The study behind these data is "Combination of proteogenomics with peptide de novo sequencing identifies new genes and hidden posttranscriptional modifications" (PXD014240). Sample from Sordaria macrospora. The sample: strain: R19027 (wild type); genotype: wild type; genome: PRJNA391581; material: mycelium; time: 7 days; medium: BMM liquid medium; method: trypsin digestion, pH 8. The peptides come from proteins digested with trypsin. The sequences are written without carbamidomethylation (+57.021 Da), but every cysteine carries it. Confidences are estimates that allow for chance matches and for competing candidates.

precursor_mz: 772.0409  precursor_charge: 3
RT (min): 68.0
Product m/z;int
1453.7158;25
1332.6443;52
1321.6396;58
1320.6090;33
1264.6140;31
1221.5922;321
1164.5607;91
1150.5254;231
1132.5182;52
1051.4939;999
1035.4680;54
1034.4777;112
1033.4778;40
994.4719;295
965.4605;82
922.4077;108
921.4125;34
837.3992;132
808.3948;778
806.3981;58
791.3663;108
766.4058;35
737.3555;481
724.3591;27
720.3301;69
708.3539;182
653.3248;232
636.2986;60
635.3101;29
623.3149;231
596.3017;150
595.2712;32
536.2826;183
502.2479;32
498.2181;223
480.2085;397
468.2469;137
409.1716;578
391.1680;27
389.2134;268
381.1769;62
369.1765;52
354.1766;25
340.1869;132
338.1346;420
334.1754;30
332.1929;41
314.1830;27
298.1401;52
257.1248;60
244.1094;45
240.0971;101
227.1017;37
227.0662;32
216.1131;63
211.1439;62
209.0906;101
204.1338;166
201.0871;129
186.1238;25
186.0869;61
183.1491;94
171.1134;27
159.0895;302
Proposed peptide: EPEAAPIEQQGLGWANSFGQGK, probability 99%
PTMs: none | Chemical formula: C102H152N28O34 | Calculated mass: 2313.1026 Da | Precursor mass error: -0.7 ppm | Bonds covered: 17 of 21 | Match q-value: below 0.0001 | Organism: Sordaria macrospora | Measured neutral mass: 2313.101 Da
What each peak is:
1051.4939 y10
808.3948 y8
409.1716 b4-H2O
737.3555 y7
338.1346 b3-H2O
480.2085 b5-H2O
1221.5922 y12
159.0895 Imm-W
994.4719 y9
389.2134 y4
653.3248 int. PIEQQG
1150.5254 b11
623.3149 y6
498.2181 b5
536.2826 y5
708.3539 b7
204.1338 y2
596.3017 int. PIEQQ
468.2469 int. PIEQ
340.1869 int. PIE
837.3992 b8
201.0871 int. EA
1034.4777 y10-NH3
791.3663 y8-NH3
209.0906 b2-H2O
183.1491 int. PI-CO
965.4605 b9
720.3301 y7-NH3
216.1131 int. GW-CO
211.1439 int. PI
186.0869 int. QG
257.1248 int. QQ
1332.6443 y13-NH3
1132.5182 b11-H2O
298.1401 int. PEA
369.1765 y7^2
244.1094 int. GW
332.1929 y3
1033.4778 y10-H2O
227.1017 b2
595.2712 b6
314.1830 y3-H2O
171.1134 int. GL
186.1238 y2-H2O